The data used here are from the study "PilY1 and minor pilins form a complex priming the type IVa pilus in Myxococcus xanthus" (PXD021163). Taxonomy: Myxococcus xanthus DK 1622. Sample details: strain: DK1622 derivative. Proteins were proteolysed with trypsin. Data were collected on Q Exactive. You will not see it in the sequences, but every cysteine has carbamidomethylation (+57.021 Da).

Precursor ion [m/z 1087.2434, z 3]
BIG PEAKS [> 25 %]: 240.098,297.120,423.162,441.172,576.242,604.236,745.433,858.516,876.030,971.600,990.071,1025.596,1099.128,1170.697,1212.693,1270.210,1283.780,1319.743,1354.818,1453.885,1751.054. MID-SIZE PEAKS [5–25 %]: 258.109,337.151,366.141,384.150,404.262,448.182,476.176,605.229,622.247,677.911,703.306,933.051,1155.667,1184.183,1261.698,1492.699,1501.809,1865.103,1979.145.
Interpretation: EQGSGYVDGGIFANNPSLVALAQIINNITRK
Probability: 99%
Modifications: none | Elemental formula: C143H231N41O46 | Calculated mass: 3258.6997 Da | Precursor error: +2.7 ppm | Explained intensity: 85% | Backbone bonds with an ion: 19 of 30 | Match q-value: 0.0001 | Protein: Patatin-like phospholipase family protein (MXAN_4295, Q1D4F3) | Species: Myxococcus xanthus
Assigned peaks: b2-H2O at 240.098, b2 at 258.109, b3-H2O at 297.120, b4-H2O at 384.150, y3 at 404.262, b5-H2O at 441.172, b6-H2O at 604.236, b6 at 622.247, y12(2+) at 677.911, b7-H2O at 703.306, y6 at 745.433, y7 at 858.516, y16(2+) at 876.030, y17(2+) at 933.051, y8 at 971.600, y18(2+) at 990.071, y19(2+) at 1025.596, y20(2+) at 1099.128, y21(2+) at 1155.667, y10 at 1170.697, y22(2+) at 1184.183, y23(2+) at 1212.693, y24-NH3(2+) at 1261.698, y24(2+) at 1270.210, y11 at 1283.780, y25(2+) at 1319.743, y12 at 1354.818, y13 at 1453.885, y29(2+) at 1501.809, y16 at 1751.054, y17 at 1865.103, y18 at 1979.145